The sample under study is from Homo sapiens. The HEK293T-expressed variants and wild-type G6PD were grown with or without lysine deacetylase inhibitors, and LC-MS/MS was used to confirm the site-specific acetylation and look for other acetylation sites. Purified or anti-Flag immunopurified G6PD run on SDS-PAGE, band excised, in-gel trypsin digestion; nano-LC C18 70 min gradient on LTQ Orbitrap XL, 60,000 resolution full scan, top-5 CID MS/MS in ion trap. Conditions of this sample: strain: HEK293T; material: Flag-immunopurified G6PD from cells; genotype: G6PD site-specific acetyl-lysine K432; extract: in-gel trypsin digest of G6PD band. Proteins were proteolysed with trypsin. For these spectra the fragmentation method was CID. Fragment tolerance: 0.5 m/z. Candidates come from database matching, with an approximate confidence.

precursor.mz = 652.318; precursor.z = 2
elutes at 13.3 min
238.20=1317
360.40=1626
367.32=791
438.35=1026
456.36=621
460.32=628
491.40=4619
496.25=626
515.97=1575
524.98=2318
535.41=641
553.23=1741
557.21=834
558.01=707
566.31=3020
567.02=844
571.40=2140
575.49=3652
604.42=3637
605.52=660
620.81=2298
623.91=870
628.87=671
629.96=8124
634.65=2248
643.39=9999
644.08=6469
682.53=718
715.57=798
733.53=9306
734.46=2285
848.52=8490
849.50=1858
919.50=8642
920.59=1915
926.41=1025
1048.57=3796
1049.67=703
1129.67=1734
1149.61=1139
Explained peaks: 360.40 y2, 491.40 y3, 604.42 y4, 733.53 y5, 848.52 y6, 919.50 y7, 460.32 y7++, 1048.57 y8, 524.98 y8++, 1149.61 y9, 575.49 y9++, 623.91 y10++, 456.36 b5, 571.40 b6, 1129.67 b10, 715.57 y5-H2O, 515.97 y8-H2O++, 238.20 b3-H2O, 438.35 b5-H2O, 553.23 b6-H2O, 682.53 b7-H2O, 926.41 b9-H2O, 643.39 precursor-H2O++, 605.52 y4 iso1, 734.46 y5 iso1, 849.50 y6 iso1, 920.59 y7 iso1, 1049.67 y8 iso1
First choice: GPTEADELMK[+57.0215]R
Confidence: 70%
Alternatives: other - 30%
Neutral mass: 1302.621 Da